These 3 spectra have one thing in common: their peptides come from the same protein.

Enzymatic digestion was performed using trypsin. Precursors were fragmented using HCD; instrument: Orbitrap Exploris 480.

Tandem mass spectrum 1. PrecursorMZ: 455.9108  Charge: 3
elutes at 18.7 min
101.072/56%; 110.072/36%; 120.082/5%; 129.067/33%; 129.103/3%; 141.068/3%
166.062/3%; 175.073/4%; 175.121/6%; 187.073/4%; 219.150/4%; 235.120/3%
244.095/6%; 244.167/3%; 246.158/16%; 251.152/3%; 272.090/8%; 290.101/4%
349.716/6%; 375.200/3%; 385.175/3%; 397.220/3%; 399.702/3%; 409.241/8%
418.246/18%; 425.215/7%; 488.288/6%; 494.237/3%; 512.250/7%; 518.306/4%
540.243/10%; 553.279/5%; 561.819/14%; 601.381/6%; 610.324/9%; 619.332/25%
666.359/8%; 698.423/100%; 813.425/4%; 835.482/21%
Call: GADSSIHPLLEAR (prob. 99%)
Marked peaks: 101.072 a2 | 110.072 immonium H | 129.067 b2 | 175.073 int SS | 175.121 y1 | 187.073 int AD | 235.120 int HP | 244.095 b3 | 246.158 y2 | 251.152 int IH | 272.090 int DSS-H2O | 290.101 int DSS | 349.716 y6^2 | 375.200 y3 | 409.241 y7-H2O^2 | 418.246 y7^2 | 425.215 int SSIH | 488.288 y4 | 518.306 y9^2 | 561.819 y10^2 | 601.381 y5 | 610.324 y11-H2O^2 | 619.332 y11^2 | 698.423 y6 | 835.482 y7

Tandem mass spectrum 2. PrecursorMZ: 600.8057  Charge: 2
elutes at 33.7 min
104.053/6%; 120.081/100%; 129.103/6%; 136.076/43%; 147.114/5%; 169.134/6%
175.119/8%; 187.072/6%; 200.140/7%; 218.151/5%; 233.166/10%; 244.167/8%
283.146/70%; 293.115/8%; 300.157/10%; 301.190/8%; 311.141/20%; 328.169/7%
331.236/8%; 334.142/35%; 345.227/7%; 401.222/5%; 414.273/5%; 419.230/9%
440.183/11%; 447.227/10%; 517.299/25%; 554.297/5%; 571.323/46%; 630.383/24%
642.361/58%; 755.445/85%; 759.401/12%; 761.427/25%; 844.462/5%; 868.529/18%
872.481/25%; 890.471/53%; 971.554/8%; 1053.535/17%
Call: FYEMLGELAK (prob. 99%)
Marked peaks: 104.053 immonium M | 120.081 immonium F | 129.103 y1-H2O | 136.076 immonium Y | 147.114 y1 | 200.140 y2-H2O | 218.151 y2 | 283.146 a2 | 293.115 int YE | 300.157 int LGE | 311.141 b2 | 331.236 y3 | 440.183 b3 | 517.299 y5 | 630.383 y6 | 761.427 y7 | 890.471 y8 | 1053.535 y9
Likely co-fragmented peptide: ADFILAPEGLR, 2+, precursor 601.34. Ions: 175.119 y1 | 187.072 b2 | 334.142 b3 | 345.227 y3 | 447.227 b4 | 571.323 y5 | 642.361 y6 | 755.445 y7 | 868.529 y8

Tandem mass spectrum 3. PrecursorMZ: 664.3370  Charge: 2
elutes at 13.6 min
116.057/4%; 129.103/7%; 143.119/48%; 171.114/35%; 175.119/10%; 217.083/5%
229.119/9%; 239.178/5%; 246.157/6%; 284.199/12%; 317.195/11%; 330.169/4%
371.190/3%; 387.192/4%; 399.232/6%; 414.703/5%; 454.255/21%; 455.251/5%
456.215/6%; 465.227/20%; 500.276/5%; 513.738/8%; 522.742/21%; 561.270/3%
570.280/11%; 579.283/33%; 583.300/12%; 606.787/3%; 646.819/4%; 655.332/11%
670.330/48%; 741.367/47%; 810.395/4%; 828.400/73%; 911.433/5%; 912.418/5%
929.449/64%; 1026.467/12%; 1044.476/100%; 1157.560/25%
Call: GLLDTSASEHAAR (prob. 99%)
Marked peaks: 143.119 a2 | 171.114 b2 | 175.119 y1 | 217.083 int DT | 229.119 int LD | 246.157 y2 | 284.199 b3 | 317.195 y3 | 330.169 int LDT | 371.190 y7^2 | 414.703 y8^2 | 454.255 y4 | 465.227 y9^2 | 500.276 b5 | 513.738 y10-H2O^2 | 522.742 y10^2 | 570.280 y11-H2O^2 | 579.283 y11^2 | 583.300 y5 | 655.332 p-H2O^2 | 670.330 y6 | 741.367 y7 | 810.395 y8-H2O | 828.400 y8 | 911.433 y9-H2O | 912.418 y9-NH3 | 929.449 y9 | 1026.467 y10-H2O | 1044.476 y10 | 1157.560 y11

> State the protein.
ATP synthase gamma chain (atpG, A0A4P6HS73, Solidesulfovibrio carbinolicus).

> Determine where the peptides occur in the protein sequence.
FYEMLGELAK (49-58), GADSSIHPLLEAR (59-71), GLLDTSASEHAAR (235-247).

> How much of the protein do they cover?
36 of 293 residues; coverage 12%.